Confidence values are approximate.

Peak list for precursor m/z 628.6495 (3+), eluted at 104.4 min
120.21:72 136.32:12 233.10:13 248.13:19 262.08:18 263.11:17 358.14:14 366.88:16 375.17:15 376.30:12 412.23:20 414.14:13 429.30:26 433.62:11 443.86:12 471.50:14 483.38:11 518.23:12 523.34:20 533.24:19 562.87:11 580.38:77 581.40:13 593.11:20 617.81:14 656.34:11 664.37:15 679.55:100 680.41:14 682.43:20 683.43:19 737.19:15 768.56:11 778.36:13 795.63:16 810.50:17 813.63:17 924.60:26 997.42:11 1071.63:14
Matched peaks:
imm. F 120.21
y2 248.13
b3 358.14
b4-NH3 412.23
b4 429.30
y4 523.34
y5 580.38
y10(2+) 593.11
y6 679.55
y6+i 680.41
b7-H2O 682.43
y7 810.50
b8 813.63
y8 924.60
y9 1071.63
Leading candidate: QDNALGTLFNMVGFQTK (prob. 99%)
Modifications: none
Molecular formula: C83H130N22O26S
Precursor mass error: +1.0 ppm
Cleavages seen: 10 of 16
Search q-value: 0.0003
Protein match: Methylenetetrahydrofolate--tRNA-(uracil-5-)-methyltransferase TrmFO (trmFO, A9VXT4)
Protein positions: 277-293
Measured neutral mass: 1882.927 Da

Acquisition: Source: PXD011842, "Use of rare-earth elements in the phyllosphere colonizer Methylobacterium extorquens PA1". Sample source (organism): Methylorubrum extorquens PA1. Protease: trypsin. Measured on Orbitrap Fusion (HCD). Expect fragment mass errors of up to 0.5 m/z.